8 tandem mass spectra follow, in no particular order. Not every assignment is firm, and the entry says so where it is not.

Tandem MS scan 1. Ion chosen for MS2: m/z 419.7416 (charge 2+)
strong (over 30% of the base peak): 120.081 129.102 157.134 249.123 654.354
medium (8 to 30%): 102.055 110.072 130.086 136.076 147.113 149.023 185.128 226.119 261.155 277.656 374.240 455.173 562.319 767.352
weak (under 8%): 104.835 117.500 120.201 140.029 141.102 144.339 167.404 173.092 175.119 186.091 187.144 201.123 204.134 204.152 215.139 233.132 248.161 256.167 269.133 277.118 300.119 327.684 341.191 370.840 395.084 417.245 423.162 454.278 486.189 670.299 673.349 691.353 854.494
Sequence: ALAELHGK (strong, 90%)
Elemental formula: C37H63N11O11; Precursor error: -2.6 ppm; Share of listed intensity explained: 42%; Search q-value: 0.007; Order taken from the database: A1-L2
Peak assignments: imm E = 102.055 | imm H = 110.072 | y1-H2O = 129.102 | y1-NH3 = 130.086 | y1 = 147.113 | a2 = 157.134 | b2 = 185.128 | y2 = 204.134 | b3 = 256.167 | y6²⁺ = 327.684 | y3 = 341.191 | y4 = 454.278 | y6 = 654.354

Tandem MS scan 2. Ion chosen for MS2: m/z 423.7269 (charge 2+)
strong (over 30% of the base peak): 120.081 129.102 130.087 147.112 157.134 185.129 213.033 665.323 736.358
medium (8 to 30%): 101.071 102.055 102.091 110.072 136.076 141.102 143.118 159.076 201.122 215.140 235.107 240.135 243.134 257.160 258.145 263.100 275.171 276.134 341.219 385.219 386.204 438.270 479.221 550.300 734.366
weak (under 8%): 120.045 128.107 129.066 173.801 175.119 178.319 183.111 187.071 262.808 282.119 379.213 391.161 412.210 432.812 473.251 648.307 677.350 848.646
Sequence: no reliable match

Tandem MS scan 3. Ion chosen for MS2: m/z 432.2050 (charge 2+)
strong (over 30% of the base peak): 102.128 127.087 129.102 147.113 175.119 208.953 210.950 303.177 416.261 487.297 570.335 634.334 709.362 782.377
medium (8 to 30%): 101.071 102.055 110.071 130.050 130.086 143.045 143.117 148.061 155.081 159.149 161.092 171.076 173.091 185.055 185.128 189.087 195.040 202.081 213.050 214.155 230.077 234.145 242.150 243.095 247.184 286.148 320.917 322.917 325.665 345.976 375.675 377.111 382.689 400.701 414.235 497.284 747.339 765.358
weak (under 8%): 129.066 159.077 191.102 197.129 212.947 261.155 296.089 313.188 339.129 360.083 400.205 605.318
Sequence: DNM[+15.9949]ALQR (strong, 85%) or another sequence or form (very weak, 15%)
Elemental formula: C33H58N12O13S; Precursor error: -1.5 ppm; Share of listed intensity explained: 32%; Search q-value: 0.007; Order taken from the database: D1-N2
Peak assignments: imm Q = 101.071 | y1 = 175.119 | a2 = 202.081 | b2-NH3 = 213.050 | b2 = 230.077 | y2-NH3 = 286.148 | y2 = 303.177 | internal ALQ = 313.188 | b3-NH3 = 360.083 | b3 = 377.111 | prec-CH4SO²⁺ = 400.205 | y3 = 416.261 | y4 = 487.297 | y5-CH4SO = 570.335 | y5 = 634.334

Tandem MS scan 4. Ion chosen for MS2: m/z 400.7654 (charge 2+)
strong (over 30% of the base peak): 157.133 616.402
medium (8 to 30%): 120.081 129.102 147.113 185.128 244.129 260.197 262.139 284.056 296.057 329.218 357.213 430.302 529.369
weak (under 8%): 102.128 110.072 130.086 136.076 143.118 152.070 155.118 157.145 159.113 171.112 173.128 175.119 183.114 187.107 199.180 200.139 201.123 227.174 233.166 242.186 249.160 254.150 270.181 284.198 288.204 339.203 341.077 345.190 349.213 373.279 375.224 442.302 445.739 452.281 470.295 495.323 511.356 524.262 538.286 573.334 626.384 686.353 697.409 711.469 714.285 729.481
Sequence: ALSVGLIK (very strong, 99%)
Elemental formula: C37H69N9O10; Precursor error: -0.6 ppm; Share of listed intensity explained: 73%; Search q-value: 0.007; Order taken from the database: none
Peak assignments: y1-H2O = 129.102 | y1-NH3 = 130.086 | internal GL-CO = 143.118 | y1 = 147.113 | a2 = 157.133 | internal SV-CO = 159.113 | internal GL = 171.112 | internal LS-CO = 173.128 | internal LS-H2O = 183.114 | b2 = 185.128 | internal SV = 187.107 | internal LI-CO = 199.180 | internal LS = 201.123 | internal LI = 227.174 | y2-H2O = 242.186 | internal SVG = 244.129 | b3-H2O = 254.150 | y2 = 260.197 | internal VGL = 270.181 | internal GLI = 284.198 | internal LSVG = 357.213 | y3 = 373.279 | y4 = 430.302 | y5 = 529.369 | y6 = 616.402 | y7-H2O = 711.469 | y7 = 729.481

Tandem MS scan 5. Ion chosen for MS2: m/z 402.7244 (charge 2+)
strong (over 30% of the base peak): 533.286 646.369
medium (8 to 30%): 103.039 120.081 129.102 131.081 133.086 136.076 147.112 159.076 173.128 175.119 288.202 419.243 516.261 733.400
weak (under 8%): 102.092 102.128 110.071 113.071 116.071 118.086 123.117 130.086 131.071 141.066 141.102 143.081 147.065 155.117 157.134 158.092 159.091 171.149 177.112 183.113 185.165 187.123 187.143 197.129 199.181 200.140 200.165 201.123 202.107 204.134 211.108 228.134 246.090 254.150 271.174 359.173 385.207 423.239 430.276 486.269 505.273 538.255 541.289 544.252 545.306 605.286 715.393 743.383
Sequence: ASINMLR (very strong, 98%)
Elemental formula: C33H61N11O10S; Precursor error: +2.3 ppm; Share of listed intensity explained: 60%; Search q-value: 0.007; Order taken from the database: none
Peak assignments: a2 = 131.081 | b2-H2O = 141.066 | y1-NH3 = 158.092 | b2 = 159.076 | internal SI-CO = 173.128 | y1 = 175.119 | internal SI-H2O = 183.113 | internal IN-CO = 200.140 | internal SI = 201.123 | internal IN = 228.134 | internal NM = 246.090 | b3-H2O = 254.150 | y2-NH3 = 271.174 | y2 = 288.202 | internal INM = 359.173 | y3 = 419.243 | y4-NH3 = 516.261 | y4 = 533.286 | y5 = 646.369 | y6-H2O = 715.393 | y6 = 733.400

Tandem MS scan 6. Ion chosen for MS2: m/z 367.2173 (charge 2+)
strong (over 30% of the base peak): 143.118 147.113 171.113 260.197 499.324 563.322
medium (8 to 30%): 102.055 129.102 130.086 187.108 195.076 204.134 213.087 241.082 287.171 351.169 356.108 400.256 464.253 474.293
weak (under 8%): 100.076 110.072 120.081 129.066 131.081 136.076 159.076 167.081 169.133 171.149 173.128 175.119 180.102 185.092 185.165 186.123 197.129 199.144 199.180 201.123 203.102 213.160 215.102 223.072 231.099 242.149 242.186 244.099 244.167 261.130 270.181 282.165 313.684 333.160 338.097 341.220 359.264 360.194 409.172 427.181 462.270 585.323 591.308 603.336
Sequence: AVVLM[+15.9949]GK (moderate, 75%) or another sequence or form (very weak, 25%)
Peak assignments: y1-H2O = 129.102 | y1-NH3 = 130.086 | a2 = 143.118 | y1 = 147.113 | b2 = 171.113 | internal VV-CO = 171.149 | internal VL-CO = 185.165 | y2-H2O = 186.123 | y2-NH3 = 187.108 | internal VV = 199.144 | y2 = 204.134 | internal VL = 213.160 | a3 = 242.186 | b3 = 270.181 | y5²⁺ = 282.165 | y3-CH4SO = 287.171 | y3-H2O = 333.160 | y3 = 351.169 | internal VLM[+15.9949] = 360.194 | y4-CH4SO = 400.256 | y4 = 464.253 | y5-CH4SO = 499.324 | y5 = 563.322

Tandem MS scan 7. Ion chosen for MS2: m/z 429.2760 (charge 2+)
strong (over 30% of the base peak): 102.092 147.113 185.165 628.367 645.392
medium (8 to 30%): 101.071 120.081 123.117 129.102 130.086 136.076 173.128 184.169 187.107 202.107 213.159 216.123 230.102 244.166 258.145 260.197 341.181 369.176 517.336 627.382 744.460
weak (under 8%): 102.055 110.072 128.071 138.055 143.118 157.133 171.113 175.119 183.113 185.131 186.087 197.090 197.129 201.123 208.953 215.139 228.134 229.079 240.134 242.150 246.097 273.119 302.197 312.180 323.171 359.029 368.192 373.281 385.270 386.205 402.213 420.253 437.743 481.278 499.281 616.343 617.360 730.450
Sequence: LVQGSILK (strong, 95%)
Elemental formula: C39H72N10O11; Precursor error: -0.9 ppm; Share of listed intensity explained: 57%; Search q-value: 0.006; Order taken from the database: G4-S5
Peak assignments: imm Q = 101.071 | y1-H2O = 129.102 | y1-NH3 = 130.086 | y1 = 147.113 | internal SI-CO = 173.128 | internal SI-H2O = 183.113 | a2 = 185.165 | internal QG = 186.087 | internal SI = 201.123 | b2 = 213.159 | internal VQ = 228.134 | internal GSI-H2O = 240.134 | internal GSI = 258.145 | y2 = 260.197 | internal QGS = 273.119 | y3 = 373.281 | internal QGSI = 386.205 | y5 = 517.336 | y6-H2O = 627.382 | y6-NH3 = 628.367 | y6 = 645.392 | y7 = 744.460

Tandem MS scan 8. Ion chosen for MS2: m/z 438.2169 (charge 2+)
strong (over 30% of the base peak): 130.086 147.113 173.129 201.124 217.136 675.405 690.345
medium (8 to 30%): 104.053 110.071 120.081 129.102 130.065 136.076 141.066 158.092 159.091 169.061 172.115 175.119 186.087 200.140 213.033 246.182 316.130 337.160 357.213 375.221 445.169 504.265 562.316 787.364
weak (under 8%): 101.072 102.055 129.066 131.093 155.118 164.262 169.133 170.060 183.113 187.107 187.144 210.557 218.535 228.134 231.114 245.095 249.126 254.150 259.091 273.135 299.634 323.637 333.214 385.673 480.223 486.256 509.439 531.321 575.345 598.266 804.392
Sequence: ANWEEVK (very strong, 98%)
Elemental formula: C39H58N10O13; Precursor error: +0.9 ppm; Share of listed intensity explained: 41%; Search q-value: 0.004; Order taken from the database: none
Peak assignments: imm E = 102.055 | y1-H2O = 129.102 | y1-NH3 = 130.086 | y1 = 147.113 | a2 = 158.092 | imm W = 159.091 | b2-NH3 = 169.061 | b2 = 186.087 | y2 = 246.182 | y5-NH3²⁺ = 337.160 | y3-H2O = 357.213 | y3 = 375.221 | internal WEE = 445.169 | y4-H2O = 486.256 | y4 = 504.265 | y5 = 690.345 | y6-NH3 = 787.364 | y6 = 804.392

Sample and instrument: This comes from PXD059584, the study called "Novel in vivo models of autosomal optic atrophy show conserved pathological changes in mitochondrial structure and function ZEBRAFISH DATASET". Species sampled: Danio rerio. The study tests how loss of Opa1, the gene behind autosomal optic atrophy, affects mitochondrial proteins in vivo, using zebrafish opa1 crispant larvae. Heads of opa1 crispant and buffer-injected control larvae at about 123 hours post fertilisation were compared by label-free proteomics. Sample conditions: material: larval heads. Proteins were proteolysed with trypsin. Instrument | Q Exactive. Fragments with a clear isotope pattern were recalculated as singly charged ions.